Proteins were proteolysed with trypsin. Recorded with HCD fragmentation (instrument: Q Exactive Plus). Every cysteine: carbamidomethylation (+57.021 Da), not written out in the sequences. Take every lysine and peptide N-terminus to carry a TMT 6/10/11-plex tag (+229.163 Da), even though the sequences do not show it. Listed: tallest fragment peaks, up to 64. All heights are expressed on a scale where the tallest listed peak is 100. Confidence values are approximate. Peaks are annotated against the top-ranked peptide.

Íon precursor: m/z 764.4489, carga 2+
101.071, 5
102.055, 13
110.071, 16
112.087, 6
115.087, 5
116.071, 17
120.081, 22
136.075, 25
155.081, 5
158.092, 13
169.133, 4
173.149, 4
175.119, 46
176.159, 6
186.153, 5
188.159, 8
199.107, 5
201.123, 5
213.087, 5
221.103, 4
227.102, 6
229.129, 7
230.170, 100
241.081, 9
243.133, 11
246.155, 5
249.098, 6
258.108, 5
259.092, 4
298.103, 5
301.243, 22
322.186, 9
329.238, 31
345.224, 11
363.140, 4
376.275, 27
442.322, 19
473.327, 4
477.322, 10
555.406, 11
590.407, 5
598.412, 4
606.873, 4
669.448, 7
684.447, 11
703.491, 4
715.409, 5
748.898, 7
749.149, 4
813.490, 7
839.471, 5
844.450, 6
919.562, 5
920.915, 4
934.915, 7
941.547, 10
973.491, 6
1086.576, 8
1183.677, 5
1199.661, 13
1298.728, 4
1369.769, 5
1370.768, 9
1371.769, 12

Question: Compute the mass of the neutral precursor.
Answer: The calculation (m/z − 1.00728) × 2 returns 1526.883 Da.

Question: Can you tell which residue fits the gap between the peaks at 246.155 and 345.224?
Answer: Difference 99.069, in line with valine (V) (residue mass 99.068).

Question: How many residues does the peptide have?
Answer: Its length is 11 residues.

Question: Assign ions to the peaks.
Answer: 175.119: y1 +R, 246.155: y2 +A, 345.224: y3 +V, 715.409: y6 +QLE, 844.450: y7 +E, 973.491: y8 +E, 1086.576: y9 +L, 1199.661: y10 +L, 329.238: b1 +V, 442.322: b2 +L, 555.406: b3 +L, 684.447: b4 +E, 813.490: b5 +E, 941.547: b6 +Q, 1183.677: b8 +LE, 158.092: y1-NH3, 229.129: y2-NH3, 301.243: a1, 101.071: Q immonium, 102.055: E immonium, 112.087: R-NH3 immonium, 230.170: cleaved tag

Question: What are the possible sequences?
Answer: VLLEEQLEVAR [99%]

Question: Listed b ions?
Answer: b1, b2, b3, b4, b5, b6 and b8.

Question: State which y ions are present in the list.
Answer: y1, y2, y3, y6, y7, y8, y9 and y10.

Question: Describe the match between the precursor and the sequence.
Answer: We calculate m/z 764.4508, so the error is -2.5 ppm.

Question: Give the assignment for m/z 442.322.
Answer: At m/z 442.322 the ion is b2, which denotes the first 2 residues (VL), charge 1+.